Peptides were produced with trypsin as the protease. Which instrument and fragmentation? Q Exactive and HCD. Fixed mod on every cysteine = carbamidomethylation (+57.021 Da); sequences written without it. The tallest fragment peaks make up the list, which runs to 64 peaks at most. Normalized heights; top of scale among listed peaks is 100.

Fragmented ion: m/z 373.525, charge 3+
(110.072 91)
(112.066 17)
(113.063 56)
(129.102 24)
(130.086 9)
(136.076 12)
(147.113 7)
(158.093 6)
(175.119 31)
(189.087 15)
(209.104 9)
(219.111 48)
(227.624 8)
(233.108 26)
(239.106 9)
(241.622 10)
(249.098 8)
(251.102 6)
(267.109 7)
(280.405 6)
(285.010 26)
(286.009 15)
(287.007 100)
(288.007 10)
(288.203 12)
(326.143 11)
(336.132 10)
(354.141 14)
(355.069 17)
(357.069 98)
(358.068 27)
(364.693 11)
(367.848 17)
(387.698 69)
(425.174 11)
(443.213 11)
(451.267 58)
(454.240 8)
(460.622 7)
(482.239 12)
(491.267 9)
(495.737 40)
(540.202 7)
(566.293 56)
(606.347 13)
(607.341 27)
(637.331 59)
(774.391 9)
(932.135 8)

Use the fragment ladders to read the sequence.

The precursor has m/z 373.525 and charge 3+, which gives a neutral mass of 1117.553 Da.

y series read C-terminus first; origin at water plus a proton (19.018):
y1 175.119: +156.101 = R
y2 288.203: +113.084 = L/I
y3 451.267: +163.064 = Y
y4 566.293: +115.026 = D
y5 637.331: +71.038 = A
y6 774.391: +137.060 = H
Subtract the last y ion from the whole peptide (MH+): 344.17 = an unresolved gap

The steps fix <344.17>HADYLR, where a mass stands for residues that they leave open. L = Leu or Ile.

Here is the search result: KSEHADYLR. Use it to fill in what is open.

344.17 = KSE (calculated 344.170)
The peptide's calculated mass is 1117.552 Da.

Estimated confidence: 0.99
Assigned peaks: 110.07 [imm. H] | 136.08 [imm. Y] | 158.09 [y1-17] | 175.12 [y1] | 209.10 [internal HA] | 233.11 [b4-17^2+] | 241.62 [b4^2+] | 249.10 [internal EH-18] | 267.11 [internal EH] | 288.20 [y2] | 326.14 [b6-17^2+] | 336.13 [internal SEH-18] | 354.14 [internal SEH] | 367.85 [prec-17^3+] | 387.70 [y6^2+] | 443.21 [y7-18^2+] | 451.27 [y3] | 454.24 [a4] | 482.24 [b4] | 495.74 [y8^2+] | 566.29 [y4] | 637.33 [y5] | 774.39 [y6]